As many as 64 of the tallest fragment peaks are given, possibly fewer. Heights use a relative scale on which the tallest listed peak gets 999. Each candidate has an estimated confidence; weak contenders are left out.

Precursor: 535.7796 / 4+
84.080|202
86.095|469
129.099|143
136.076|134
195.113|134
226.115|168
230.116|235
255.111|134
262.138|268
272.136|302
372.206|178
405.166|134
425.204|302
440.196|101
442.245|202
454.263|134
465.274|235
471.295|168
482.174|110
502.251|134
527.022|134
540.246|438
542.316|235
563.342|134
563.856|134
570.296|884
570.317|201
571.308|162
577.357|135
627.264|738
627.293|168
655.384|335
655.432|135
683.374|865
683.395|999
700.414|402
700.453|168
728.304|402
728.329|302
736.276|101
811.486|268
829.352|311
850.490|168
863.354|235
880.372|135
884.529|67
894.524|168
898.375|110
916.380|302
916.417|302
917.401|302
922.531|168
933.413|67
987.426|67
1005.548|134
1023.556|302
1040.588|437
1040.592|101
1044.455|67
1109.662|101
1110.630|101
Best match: DRVAQIKTQIASTTSDYDK
Posterior probability: 99%
Mods: none | Monoisotopic mass: 2139.0808 Da | Explained intensity: 57% | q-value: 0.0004 | Protein match: Chaperonin GroEL (groEL, P42383) | Location: 343-361 | Precursor neutral mass: 2139.089 Da
Fragment matches:
84.080|202 "Imm-K-17"
86.095|469 "Imm-L/I"
129.099|143 "?"
136.076|134 "Imm-Y"
195.113|134 "?"
226.115|168 "?"
230.116|235 "internal-TQ"
255.111|134 "b2-17"
262.138|268 "y2"
272.136|302 "b2"
372.206|178 "?"
405.166|134 "internal-TTSD"
425.204|302 "y3"
440.196|101 "?"
442.245|202 "b4"
454.263|134 "?"
465.274|235 "?"
471.295|168 "internal-QIKT"
482.174|110 "?"
502.251|134 "?"
527.022|134 "?"
540.246|438 "y4"
542.316|235 "?"
563.342|134 "?"
563.856|134 "?"
570.296|884 "b5"
570.317|201 "?"
571.308|162 "b5 M+1"
577.357|135 "b10^2"
627.264|738 "y5"
627.293|168 "?"
655.384|335 "a6"
655.432|135 "?"
683.374|865 "b6"
683.395|999 "?"
700.414|402 "?"
700.453|168 "?"
728.304|402 "y6"
728.329|302 "?"
736.276|101 "?"
811.486|268 "b7"
829.352|311 "y7"
850.490|168 "?"
863.354|235 "?"
880.372|135 "?"
884.529|67 "?"
894.524|168 "b8-18"
898.375|110 "y8-18"
916.380|302 "y8"
916.417|302 "?"
917.401|302 "?"
922.531|168 "?"
933.413|67 "?"
987.426|67 "y9"
1005.548|134 "?"
1023.556|302 "b9-17"
1040.588|437 "b9"
1040.592|101 "?"
1044.455|67 "?"
1109.662|101 "?"
1110.630|101 "?"

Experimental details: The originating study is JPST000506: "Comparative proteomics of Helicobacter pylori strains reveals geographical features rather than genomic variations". Sample conditions: organism: Helicobacter pylori. Protein digestion was performed with trypsin.